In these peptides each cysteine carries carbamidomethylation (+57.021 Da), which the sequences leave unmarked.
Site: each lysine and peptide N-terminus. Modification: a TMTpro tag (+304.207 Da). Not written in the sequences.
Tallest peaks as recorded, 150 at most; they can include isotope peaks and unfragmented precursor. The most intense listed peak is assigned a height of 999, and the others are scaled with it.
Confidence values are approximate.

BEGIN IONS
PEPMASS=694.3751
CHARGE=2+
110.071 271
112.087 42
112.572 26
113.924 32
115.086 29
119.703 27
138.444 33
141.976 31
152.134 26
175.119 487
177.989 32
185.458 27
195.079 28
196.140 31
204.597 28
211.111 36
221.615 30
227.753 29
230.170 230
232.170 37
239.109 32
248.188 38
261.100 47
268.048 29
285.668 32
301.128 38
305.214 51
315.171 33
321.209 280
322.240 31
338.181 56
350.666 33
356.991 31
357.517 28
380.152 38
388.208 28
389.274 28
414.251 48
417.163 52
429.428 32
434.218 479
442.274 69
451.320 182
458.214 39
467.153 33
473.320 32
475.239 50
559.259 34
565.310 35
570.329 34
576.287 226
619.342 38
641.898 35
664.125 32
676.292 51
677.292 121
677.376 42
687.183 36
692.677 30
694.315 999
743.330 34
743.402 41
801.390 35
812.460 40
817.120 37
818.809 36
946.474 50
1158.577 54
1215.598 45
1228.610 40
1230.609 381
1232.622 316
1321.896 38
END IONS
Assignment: HQLETHYR [99%]
Calculated mass: 1386.7329 Da
Bonds covered: 6 of 7
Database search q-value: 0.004
Precursor neutral mass: 1386.736 Da
Fragment assignments: y1 = 175.119 | y2 = 338.181 | y3 = 475.239 | y4 = 576.287 | y7 = 946.474 | b1 = 442.274 | b2 = 570.329 | b4 = 812.460 | y3-NH3 = 458.214 | y4-NH3 = 559.259 | y6-NH3 = 801.390 | immonium H = 110.071 | immonium R-NH3 = 112.087 | intact tag = 305.214

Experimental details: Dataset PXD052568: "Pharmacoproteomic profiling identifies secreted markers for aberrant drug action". The material is from Homo sapiens. Recorded for this sample: strain: HepaRG. The protease used was trypsin.